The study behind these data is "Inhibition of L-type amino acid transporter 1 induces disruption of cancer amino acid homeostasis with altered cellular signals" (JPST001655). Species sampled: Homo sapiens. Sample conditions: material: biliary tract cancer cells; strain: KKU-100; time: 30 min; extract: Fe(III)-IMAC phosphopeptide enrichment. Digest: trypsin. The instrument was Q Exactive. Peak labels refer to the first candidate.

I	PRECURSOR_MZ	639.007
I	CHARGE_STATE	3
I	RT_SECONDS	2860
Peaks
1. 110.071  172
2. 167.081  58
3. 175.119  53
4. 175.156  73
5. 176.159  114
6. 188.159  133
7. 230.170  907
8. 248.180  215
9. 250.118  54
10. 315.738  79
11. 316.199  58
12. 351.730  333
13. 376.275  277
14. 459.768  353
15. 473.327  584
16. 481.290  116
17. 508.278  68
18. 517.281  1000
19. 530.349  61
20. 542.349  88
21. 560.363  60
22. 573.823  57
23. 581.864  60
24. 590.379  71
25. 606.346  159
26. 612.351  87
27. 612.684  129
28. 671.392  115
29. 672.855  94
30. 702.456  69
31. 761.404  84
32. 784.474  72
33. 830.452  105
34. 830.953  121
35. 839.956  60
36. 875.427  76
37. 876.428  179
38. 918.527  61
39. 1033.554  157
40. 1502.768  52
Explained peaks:
m/z 376.275: y1 +K(+229.16)
m/z 473.327: y2 +P
m/z 702.456: b2 +(+229.16)-K(+229.16)D
m/z 351.730: b2^2
m/z 918.527: b4 +TD
m/z 459.768: b4^2
m/z 1033.554: b5 +D
m/z 517.281: b5^2
m/z 573.823: b6^2 +I
m/z 542.349: y3-H3PO4
m/z 671.392: y4-H3PO4
m/z 784.474: y5-H3PO4
m/z 508.278: b5-H2O^2
m/z 672.855: b8-H3PO4^2
m/z 606.346: parent-H3PO4^3
m/z 230.170: whole tag
Proposed peptides:
1. (+229.16)-K(+229.16)DTDDIES(+79.97)PK(+229.16) 0.99
Mods: a TMT 6/10/11-plex tag on the N-terminus, a TMT 6/10/11-plex tag on K1, phosphorylation on S8 and a TMT 6/10/11-plex tag on K10
Elemental formula: C71[13C]12H139N15[15N]3O30P
Matched intensity: 66%
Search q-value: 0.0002
Source protein: LIM and calponin homology domains-containing protein 1 (LIMCH1, Q9UPQ0)
Residues: 162-171
Protein's organism: Homo sapiens
Residues whose order the peaks leave open: K1-D2, T3-D4, E7-S8